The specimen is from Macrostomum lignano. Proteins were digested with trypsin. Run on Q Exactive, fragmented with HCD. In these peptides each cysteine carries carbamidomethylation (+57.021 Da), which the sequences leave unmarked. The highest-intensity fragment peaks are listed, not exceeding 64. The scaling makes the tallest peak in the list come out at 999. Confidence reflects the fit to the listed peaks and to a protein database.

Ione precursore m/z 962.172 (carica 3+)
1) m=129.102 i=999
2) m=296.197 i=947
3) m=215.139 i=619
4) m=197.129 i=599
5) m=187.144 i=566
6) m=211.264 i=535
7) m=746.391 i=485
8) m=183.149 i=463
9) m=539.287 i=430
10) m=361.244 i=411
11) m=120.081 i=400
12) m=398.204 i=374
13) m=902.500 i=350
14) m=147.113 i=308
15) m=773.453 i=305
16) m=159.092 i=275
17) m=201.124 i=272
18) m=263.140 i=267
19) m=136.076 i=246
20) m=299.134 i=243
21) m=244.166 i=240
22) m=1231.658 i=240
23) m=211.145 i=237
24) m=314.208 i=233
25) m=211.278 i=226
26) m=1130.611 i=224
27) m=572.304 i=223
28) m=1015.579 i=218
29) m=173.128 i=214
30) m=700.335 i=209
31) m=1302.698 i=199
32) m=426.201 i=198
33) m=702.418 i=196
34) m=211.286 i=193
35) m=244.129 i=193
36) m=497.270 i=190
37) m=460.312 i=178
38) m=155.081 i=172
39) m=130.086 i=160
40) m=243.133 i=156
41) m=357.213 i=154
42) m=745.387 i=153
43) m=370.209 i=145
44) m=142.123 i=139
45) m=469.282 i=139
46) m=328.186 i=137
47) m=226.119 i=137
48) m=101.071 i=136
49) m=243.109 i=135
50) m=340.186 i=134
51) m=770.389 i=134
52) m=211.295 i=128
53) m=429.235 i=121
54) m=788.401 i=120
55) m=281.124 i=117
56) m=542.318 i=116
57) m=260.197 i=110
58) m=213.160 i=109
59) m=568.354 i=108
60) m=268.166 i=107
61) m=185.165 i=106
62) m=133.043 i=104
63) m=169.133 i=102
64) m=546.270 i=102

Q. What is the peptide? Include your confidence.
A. ITVLDKPGTCTGPLEATDIEANQVTLK
Confidence in the match: confident

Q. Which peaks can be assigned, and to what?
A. 129.10 y1-H2O; 296.20 b3-H2O; 215.14 b2; 197.13 b2-H2O; 187.14 a2; 361.24 y3; 398.20 DKPG internal; 902.50 y8; 147.11 y1; 773.45 y7; 1231.66 y11; 314.21 b3; 1130.61 y10; 1015.58 y9; 1302.70 y12; 702.42 y6; 460.31 y4; 130.09 y1-NH3; 357.21 LDK internal; 328.19 VLD internal; 101.07 immonium Q; 340.19 PLE internal; 429.24 TVLD internal; 542.32 b5; 260.20 y2; 268.17 GPL internal; 133.04 immonium C(cam)